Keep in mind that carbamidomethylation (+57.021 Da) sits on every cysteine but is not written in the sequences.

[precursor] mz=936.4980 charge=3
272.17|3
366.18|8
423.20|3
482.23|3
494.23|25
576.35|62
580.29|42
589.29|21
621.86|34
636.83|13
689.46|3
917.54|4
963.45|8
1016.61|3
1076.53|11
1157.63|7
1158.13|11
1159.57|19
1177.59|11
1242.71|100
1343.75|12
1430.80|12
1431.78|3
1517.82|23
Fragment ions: 576.35 y5 | 917.54 y8 | 1016.61 y9 | 1242.71 y11 | 621.86 y11++ | 1343.75 y12 | 1430.80 y13 | 1517.82 y14 | 1157.63 y22++ | 366.18 b3 | 423.20 b4 | 494.23 b5 | 963.45 b10 | 482.23 b10++ | 1076.53 b11 | 1177.59 b12 | 589.29 b12++ | 1159.57 b12-H2O | 580.29 b12-H2O++ | 636.83 b13-H2O++ | 1158.13 y22++ M+1
Rank 1: DIHGAPVGDTLTLSSTPEVEVLPGFKK
Confidence: confident
Modified residues: none
Formula: C126H203N31O41
Explained intensity: 98%
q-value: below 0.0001
From protein: Elongation factor 4 (lepA, Q88MY7)
Protein positions: 267-293
Species: Pseudomonas putida
Neutral mass: 2806.472 Da
Order not shown by the fragments: D1-H3, P6-T10, P17-E18, E20-L22, P23-K27

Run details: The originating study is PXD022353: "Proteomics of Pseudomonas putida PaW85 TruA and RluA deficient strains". Material from Pseudomonas putida KT2440 was analysed. Conditions of this sample: strain: PaW85 (KT2440 isogenic); material: whole cells; genotype: wild type; medium: M9 glucose + casamino acids; time: mid-log phase. Protein digestion was performed with trypsin. The measurements were made on LTQ Orbitrap XL.